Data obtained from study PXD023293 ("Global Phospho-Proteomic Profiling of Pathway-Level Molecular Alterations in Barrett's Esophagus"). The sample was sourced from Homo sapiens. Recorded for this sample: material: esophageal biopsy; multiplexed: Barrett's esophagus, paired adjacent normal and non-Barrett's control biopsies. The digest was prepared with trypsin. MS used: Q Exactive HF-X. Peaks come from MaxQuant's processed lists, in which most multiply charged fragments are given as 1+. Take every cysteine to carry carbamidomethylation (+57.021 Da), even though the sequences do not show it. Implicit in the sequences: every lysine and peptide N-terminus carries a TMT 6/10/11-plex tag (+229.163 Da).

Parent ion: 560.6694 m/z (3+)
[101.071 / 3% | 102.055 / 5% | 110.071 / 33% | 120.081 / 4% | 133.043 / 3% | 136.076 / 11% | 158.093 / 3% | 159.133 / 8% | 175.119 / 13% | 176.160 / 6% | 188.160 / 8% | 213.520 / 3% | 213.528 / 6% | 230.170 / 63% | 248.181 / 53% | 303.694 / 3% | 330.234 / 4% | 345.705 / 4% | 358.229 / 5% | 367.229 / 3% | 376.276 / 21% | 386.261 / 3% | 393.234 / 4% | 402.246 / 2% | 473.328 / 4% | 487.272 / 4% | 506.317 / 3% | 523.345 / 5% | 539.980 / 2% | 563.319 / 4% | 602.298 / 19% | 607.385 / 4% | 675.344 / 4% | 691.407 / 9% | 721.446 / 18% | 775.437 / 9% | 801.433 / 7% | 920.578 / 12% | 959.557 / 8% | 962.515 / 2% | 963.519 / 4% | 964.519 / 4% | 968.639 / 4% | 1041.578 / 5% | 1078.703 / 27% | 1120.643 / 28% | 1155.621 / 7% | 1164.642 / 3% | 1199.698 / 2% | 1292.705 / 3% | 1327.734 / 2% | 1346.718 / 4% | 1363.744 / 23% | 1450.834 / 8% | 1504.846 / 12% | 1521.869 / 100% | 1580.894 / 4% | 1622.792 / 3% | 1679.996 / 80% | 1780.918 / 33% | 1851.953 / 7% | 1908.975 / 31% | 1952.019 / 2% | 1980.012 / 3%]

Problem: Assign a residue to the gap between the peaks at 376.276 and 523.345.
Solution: Gap: 147.069 | Match: phenylalanine (F) | Residue mass: 147.068

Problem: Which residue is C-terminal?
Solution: It is lysine (K).

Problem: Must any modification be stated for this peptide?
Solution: No, nothing to report.

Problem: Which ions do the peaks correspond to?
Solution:
  376.276 y(1) +K
  523.345 y(2) +F
  721.446 y(4) +PT
  1078.703 y(5) +K
  358.229 b(1) +Q
  487.272 b(2) +E
  602.298 b(3) +D
  959.557 b(4) +K
  506.317 y(2)-NH3
  303.694 y(3)-H2O 2+
  330.234 a(1)
  1679.996 prec
  101.071 imm(Q)
  102.055 imm(E)
  120.081 imm(F)
  230.170 tag ion

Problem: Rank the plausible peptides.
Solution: QEDKPTFK (99%)

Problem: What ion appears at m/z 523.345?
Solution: Peak m/z 523.345 -> y(2): the last 2 residues (FK), charge 1+.

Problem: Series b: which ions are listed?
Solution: b1, b2, b3 and b4.

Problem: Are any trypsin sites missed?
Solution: None present.